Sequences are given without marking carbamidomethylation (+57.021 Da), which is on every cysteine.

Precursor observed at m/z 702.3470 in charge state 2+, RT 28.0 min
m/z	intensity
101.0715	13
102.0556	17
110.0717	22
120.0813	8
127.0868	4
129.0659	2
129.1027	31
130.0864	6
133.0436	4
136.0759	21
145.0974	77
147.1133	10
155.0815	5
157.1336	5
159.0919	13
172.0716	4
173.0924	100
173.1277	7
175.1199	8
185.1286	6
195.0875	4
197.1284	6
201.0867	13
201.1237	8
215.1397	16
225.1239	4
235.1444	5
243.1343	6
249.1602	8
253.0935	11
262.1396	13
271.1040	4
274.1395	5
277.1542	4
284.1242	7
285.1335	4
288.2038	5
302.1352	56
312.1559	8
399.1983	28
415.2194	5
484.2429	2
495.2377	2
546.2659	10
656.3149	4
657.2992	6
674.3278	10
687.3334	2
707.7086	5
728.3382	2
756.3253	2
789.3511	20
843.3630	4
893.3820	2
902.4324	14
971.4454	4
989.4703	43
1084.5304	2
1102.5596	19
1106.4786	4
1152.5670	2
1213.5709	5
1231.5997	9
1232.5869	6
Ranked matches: {"TAELSLDQFHDK": "99%"}
Error: +4.7 ppm
Explained intensity: 81%
Bond coverage: 10 of 11
Protein: Calnexin (Canx, P35564)
Location: 172-183
Organism: Mus musculus
Precursor neutral mass: 1402.679 Da
Peak identities:
101.0715	13	Q immonium
102.0556	17	E immonium
110.0717	22	H immonium
120.0813	8	F immonium
127.0868	4	n/a
129.0659	2	n/a
129.1027	31	y1-H2O
130.0864	6	y1-NH3
133.0436	4	n/a
136.0759	21	n/a
145.0974	77	a2
147.1133	10	y1
155.0815	5	b2-H2O
157.1336	5	n/a
159.0919	13	n/a
172.0716	4	n/a
173.0924	100	b2
173.1277	7	int(LS-CO)
175.1199	8	n/a
185.1286	6	n/a
195.0875	4	n/a
197.1284	6	n/a
201.0867	13	int(AE)
201.1237	8	int(LS)
215.1397	16	int(EL-CO)
225.1239	4	int(EL-H2O)
235.1444	5	n/a
243.1343	6	int(EL)
249.1602	8	n/a
253.0935	11	int(HD)
262.1396	13	y2
271.1040	4	n/a
274.1395	5	a3
277.1542	4	n/a
284.1242	7	b3-H2O
285.1335	4	int(FH)
288.2038	5	n/a
302.1352	56	b3
312.1559	8	n/a
399.1983	28	y3
415.2194	5	b4
484.2429	2	b5-H2O
495.2377	2	y8++
546.2659	10	y4
656.3149	4	y5-H2O
657.2992	6	y5-NH3
674.3278	10	y5
687.3334	2	n/a
707.7086	5	n/a
728.3382	2	n/a
756.3253	2	n/a
789.3511	20	y6
843.3630	4	n/a
893.3820	2	n/a
902.4324	14	y7
971.4454	4	n/a
989.4703	43	y8
1084.5304	2	y9-H2O
1102.5596	19	y9
1106.4786	4	n/a
1152.5670	2	n/a
1213.5709	5	y10-H2O
1231.5997	9	y10
1232.5869	6	n/a

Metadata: Species: Mus musculus. The protein sample was treated with trypsin for digestion. Data were collected on Q Exactive.